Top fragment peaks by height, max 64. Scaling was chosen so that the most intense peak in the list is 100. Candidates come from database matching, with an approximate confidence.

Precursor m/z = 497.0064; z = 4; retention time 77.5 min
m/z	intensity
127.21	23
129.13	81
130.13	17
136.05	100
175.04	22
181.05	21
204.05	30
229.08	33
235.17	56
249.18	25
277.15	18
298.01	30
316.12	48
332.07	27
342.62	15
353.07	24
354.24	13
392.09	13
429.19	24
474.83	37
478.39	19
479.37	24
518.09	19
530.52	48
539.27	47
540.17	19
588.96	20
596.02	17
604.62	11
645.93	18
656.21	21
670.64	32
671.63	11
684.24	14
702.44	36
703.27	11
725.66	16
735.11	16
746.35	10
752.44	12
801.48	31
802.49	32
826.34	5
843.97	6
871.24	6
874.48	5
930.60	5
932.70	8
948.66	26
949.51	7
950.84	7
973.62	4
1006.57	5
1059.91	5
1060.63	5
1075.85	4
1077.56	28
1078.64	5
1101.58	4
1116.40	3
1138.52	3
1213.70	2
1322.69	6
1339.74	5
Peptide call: EDAMAQYVEFVEKLKGK
Probability correct: 0.99
Calculated mass: 1983.9976 Da
Explained intensity: 52%
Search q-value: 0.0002
Observed mass: 1983.996 Da
Peaks accounted for:
204.05: y2
332.07: y3
702.44: y6
801.48: y7
948.66: y8
474.83: y8^2+
1077.56: y9
539.27: y9^2+
588.96: y10^2+
1339.74: y11
670.64: y11^2+
871.24: y15^2+
316.12: b3
518.09: b5
129.13: y1-18
930.60: y8-18
1060.63: y9-17
1322.69: y11-17
826.34: y14-18^2+
298.01: b3-18
429.19: b4-18
136.05: Imm-Y
703.27: y6 isotope
949.51: y8 isotope
1078.64: y9 isotope

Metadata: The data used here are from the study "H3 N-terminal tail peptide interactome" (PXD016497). Biological source: Xenopus laevis. Conditions of this sample: material: egg extract; extract: biotinylated H3.3 N-terminal tail peptide pull-down, streptavidin beads. The sample was digested using trypsin. Mass spectrometer Orbitrap Fusion, fragmentation HCD. Expect fragment mass errors of up to 0.5 m/z.